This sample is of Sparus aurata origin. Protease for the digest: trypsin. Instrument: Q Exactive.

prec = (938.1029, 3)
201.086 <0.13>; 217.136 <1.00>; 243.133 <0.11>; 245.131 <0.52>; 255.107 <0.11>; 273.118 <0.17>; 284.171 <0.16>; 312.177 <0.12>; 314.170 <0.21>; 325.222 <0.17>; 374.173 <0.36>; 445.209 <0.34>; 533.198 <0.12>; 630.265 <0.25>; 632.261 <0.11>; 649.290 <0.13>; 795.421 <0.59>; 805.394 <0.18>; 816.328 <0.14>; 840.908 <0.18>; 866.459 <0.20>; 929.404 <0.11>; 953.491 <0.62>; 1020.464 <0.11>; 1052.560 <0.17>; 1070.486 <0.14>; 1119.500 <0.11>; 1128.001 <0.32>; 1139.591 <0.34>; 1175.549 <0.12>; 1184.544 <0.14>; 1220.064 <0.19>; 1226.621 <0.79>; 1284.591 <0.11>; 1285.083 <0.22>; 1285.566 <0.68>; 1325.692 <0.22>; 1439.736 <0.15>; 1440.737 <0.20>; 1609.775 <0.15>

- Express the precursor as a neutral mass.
  The calculation (m/z − 1.00728) × 3 returns 2811.287 Da.

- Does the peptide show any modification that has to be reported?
  Yes, it carries carbamidomethylation on C16 and carbamidomethylation on C21.

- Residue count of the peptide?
  25 residues.

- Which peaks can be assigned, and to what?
  - a2, 217.136
- y11, 1285.566
- b2, 245.131
- b3, 374.173
- b4, 445.209
- y20++, 1128.001
- y5, 630.265
- y23++ M+1, 1285.083
- internal LEA, 314.170
- y22++, 1220.064
- y15++, 840.908
- y14++, 805.394
- internal PVK, 325.222
- y2, 284.171
- y14, 1609.775
- y7, 816.328
- y19++, 1070.486
- y21++, 1184.544
- internal EA, 201.086
- y21-H2O++, 1175.549
- internal LE, 243.133
- y8, 929.404
- y23++, 1284.591

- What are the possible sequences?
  {"MLEAIDTNEDAPVKPC[+57.0215]VIADC[+57.0215]GEHK": "99%"}

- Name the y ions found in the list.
  y2, y5, y7, y8, y11, y14, y15, y19, y20, y21, y22 and y23.

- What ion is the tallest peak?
  m/z 217.136 is assigned as a2, that is, the first 2 residues (ML), charge 1+, minus CO.